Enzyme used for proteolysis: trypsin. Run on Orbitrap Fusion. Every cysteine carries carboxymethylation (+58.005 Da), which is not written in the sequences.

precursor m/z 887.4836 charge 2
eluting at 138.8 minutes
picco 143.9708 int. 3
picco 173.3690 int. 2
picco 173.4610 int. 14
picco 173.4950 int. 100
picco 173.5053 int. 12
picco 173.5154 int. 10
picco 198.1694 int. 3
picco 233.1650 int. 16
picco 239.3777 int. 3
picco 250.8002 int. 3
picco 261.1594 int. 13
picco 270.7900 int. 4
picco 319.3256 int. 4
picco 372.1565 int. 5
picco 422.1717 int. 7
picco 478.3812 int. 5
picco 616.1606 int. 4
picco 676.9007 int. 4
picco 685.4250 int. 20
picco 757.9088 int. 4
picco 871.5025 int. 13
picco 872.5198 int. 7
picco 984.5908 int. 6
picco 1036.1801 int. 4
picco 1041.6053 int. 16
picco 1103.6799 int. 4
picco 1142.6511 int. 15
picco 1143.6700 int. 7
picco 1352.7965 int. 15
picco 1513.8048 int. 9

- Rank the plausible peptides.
  FICPLTGLWPINTLK, confident

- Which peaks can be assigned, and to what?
  685.43 y6; 233.17 a2; 1041.61 y9; 1142.65 y10; 1352.80 y12; 871.50 y7; 261.16 b2; 1513.80 y13; 422.17 b3; 984.59 y8; 372.16 int. ICP; 676.90 y12^2

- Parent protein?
  Beta-2-glycoprotein 1 (APOH, A0A8D1VIU0), residues 64 to 78; number of other genes with the same peptide: 1.